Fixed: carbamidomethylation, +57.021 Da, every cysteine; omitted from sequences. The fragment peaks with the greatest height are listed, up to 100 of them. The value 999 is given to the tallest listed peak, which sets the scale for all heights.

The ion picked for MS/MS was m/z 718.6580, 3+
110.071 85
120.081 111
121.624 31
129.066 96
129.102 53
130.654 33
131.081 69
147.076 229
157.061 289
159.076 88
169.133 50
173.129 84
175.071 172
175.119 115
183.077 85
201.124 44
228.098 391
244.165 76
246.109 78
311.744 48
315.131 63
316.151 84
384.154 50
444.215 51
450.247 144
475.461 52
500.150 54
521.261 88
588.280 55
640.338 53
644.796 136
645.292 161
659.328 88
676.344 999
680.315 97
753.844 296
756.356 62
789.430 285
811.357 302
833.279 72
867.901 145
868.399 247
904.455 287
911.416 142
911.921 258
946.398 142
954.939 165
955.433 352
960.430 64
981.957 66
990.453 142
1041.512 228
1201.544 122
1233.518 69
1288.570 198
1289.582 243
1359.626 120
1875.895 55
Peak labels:
175.119 y1
450.247 y3
676.344 y5
789.430 y6
904.455 y7
1041.512 y8
521.261 y8++
1201.544 y9
1288.570 y10
644.796 y10++
1359.626 y11
680.315 y11++
753.844 y12++
811.357 y13++
867.901 y14++
911.416 y15++
954.939 y16++
990.453 y17++
175.071 b2
246.109 b3
444.215 y7-NH3++
157.061 b2-H2O
228.098 b3-H2O
315.131 b4-H2O
147.076 a2
131.081 internal SA-CO
159.076 internal SA
173.129 internal SL-CO
201.124 internal SL
316.151 internal SLD
110.071 immonium H
120.081 immonium F
645.292 y10++ isotope
868.399 y14++ isotope
911.921 y15++ isotope
955.433 y16++ isotope
1289.582 y10 isotope
Call: SSASSLDFASCHDIPEQFR (0.99)
Error: +1.8 ppm | Intensity explained: 84% | Backbone bonds with an ion: 15 of 18

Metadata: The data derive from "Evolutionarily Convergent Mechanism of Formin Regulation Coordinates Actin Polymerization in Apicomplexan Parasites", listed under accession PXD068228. The sample material stems from Toxoplasma gondii ME49. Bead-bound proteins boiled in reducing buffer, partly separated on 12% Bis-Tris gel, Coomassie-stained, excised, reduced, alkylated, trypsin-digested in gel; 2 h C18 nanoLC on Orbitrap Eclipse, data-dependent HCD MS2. Protein cleavage by trypsin. Instrument of acquisition: Orbitrap Eclipse.